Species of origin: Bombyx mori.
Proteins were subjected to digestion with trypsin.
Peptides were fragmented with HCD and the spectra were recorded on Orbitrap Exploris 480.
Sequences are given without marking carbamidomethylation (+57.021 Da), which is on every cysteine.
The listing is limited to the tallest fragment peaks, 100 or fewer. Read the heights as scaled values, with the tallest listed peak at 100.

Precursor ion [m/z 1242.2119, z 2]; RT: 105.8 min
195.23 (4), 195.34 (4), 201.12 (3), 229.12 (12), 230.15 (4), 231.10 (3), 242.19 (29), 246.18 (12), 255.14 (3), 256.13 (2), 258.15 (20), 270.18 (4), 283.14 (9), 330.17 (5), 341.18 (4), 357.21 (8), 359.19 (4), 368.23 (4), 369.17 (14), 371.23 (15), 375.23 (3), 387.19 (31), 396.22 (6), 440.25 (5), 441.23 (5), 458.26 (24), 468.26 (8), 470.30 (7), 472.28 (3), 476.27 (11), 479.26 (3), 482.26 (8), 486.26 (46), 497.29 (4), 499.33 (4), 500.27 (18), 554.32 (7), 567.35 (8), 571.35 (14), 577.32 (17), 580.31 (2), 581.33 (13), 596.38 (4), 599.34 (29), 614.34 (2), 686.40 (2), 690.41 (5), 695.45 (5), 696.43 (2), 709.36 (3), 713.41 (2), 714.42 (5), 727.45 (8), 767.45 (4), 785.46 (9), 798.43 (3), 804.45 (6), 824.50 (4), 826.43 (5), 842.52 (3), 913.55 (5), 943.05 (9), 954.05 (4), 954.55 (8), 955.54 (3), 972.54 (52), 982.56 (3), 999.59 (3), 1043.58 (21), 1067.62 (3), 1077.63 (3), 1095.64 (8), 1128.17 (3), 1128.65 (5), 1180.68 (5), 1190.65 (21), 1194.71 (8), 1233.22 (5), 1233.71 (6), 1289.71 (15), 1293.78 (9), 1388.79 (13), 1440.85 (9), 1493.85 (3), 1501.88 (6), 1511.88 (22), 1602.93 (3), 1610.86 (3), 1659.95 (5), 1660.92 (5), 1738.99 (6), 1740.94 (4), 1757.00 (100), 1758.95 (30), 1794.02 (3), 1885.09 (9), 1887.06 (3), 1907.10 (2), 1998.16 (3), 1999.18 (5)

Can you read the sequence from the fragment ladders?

From precursor m/z 1242.2119 and charge 2+, the neutral mass comes to 2482.409 Da.

In the y series, reading runs from the C-terminus and begins at water plus a proton (19.018):
y2 246.18: +227.16 = possibly K + V
y3 375.23: +129.05 = E
y4 476.27: +101.04 = T
y5 577.32: +101.05 = T
y6 690.41: +113.09 = L/I
y7 804.45: +114.04 = N
y9 972.54: +168.09 = possibly A + P
y10 1043.58: +71.04 = A
y11 1190.65: +147.07 = F
y12 1289.71: +99.06 = V
y13 1388.79: +99.08 = V
y14 1501.88: +113.09 = L/I
y16 1659.95: +158.07 = possibly A + S, or G + T
y17 1757.00: +97.05 = P
y18 1885.09: +128.09 = K
y19 1998.16: +113.07 = L/I
Mass difference, last y ion to MH+: 485.26 = a gap of unknown composition

The b series is read from the N-terminus and starts from a proton (1.007):
b2 229.12: +228.11 = possibly D + L/I, or E + V, or M + P
b3 330.17: +101.05 = T
b4 387.19: +57.02 = G
b5 486.26: +99.07 = V
b6 599.34: +113.08 = L/I
b8 824.50: +225.16 = possibly K + P
b10 982.56: +158.06 = possibly A + S, or G + T
b11 1095.64: +113.08 = L/I
b12 1194.71: +99.07 = V
b13 1293.78: +99.07 = V
b14 1440.85: +147.07 = F
b15 1511.88: +71.03 = A
b? 1794.02: +282.14 = a gap of unknown composition
b? 1907.10: +113.08 = L/I

These singly charged ions give only part of the sequence: {228.11}TGVLKP{158.06}LVVFA{168.09}NLTTE{227.16}. Leu and Ile weigh the same, so both are written L.

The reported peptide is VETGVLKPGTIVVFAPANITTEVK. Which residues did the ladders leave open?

VE accounts for the 228.11 gap (calc. 228.111).
GT accounts for the 158.06 gap (calc. 158.069).
PA accounts for the 168.09 gap (calc. 168.090).
VK accounts for the 227.16 gap (calc. 227.163).
Its calculated mass is 2482.405 Da, and the precursor gives 2482.409.

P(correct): 99%
Identified fragments: {"y_2 +VK": 246.18, "y_3 +E": 375.23, "y_4 +T": 476.27, "y_5 +T": 577.32, "y_6 +I": 690.41, "y_7 +N": 804.45, "y_9 +PA": 972.54, "y_10 +A": 1043.58, "y_11 +F": 1190.65, "y_12 +V": 1289.71, "y_13 +V": 1388.79, "y_14 +I": 1501.88, "y_16 +GT": 1659.95, "y_17 +P": 1757.00, "y_18 +K": 1885.09, "y_18++": 943.05, "y_19 +L": 1998.16, "y_19++": 999.59, "y_21++ +GV": 1077.63, "y_22++ +T": 1128.17, "b_2 +VE": 229.12, "b_3 +T": 330.17, "b_4 +G": 387.19, "b_5 +V": 486.26, "b_6 +L": 599.34, "b_8 +KP": 824.50, "b_10 +GT": 982.56, "b_11 +I": 1095.64, "b_12 +V": 1194.71, "b_13 +V": 1293.78, "b_14 +F": 1440.85, "b_15 +A": 1511.88, "b_18 +PAN": 1794.02, "b_19 +I": 1907.10, "b_19++": 954.05, "y_3-H2O": 357.21, "y_4-H2O": 458.26, "y_17-H2O": 1738.99, "b_6-H2O": 581.33, "a_2": 201.12, "a_4": 359.19, "a_6": 571.35, "precursor-NH3++": 1233.71, "ET internal": 231.10, "LK internal": 242.19, "PGT internal": 256.13, "TGV internal": 258.15, "GVL internal": 270.18, "TGVL internal": 371.23, "PANI internal": 396.22, "PGTIVV internal": 567.35, "b_19++ M+1": 954.55, "y_19 M+1": 1999.18}